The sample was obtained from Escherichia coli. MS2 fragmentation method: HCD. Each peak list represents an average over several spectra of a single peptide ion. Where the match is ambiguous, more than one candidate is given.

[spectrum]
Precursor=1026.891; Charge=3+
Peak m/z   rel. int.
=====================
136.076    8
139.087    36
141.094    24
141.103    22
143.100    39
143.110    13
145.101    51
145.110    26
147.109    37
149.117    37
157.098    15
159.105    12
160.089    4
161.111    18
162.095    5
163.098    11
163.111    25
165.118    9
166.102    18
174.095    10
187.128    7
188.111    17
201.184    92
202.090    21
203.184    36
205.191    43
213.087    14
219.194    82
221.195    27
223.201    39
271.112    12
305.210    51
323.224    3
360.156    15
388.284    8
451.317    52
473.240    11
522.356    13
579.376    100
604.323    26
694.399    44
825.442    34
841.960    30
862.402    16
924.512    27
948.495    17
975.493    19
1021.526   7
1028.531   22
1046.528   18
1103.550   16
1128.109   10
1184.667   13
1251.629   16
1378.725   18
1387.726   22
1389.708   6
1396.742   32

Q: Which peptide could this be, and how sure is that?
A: [iTRAQ8plex]-PSDEELAGFK[iTRAQ8plex]PDFIVMN[Deamidated]GAK[iTRAQ8plex]
ID confidence: confident, 99%

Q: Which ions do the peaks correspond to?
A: [(451.317, "y1+"), (522.356, "y2+"), (579.376, "y3+"), (694.399, "y4+"), (825.442, "y5+"), (924.512, "y6+"), (1184.667, "y8+"), (1396.742, "y10+"), (604.323, "b3+"), (862.402, "b5+"), (975.493, "b6+"), (1046.528, "b7+"), (1103.550, "b8+"), (841.960, "b10++"), (1378.725, "y10-H2O+"), (360.156, "internal PDF"), (473.240, "internal PDFI"), (305.210, "tag ion")]

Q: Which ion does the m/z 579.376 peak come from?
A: m/z 579.376 is due to y3+, that is, the last 3 residues (GAK), charge 1+.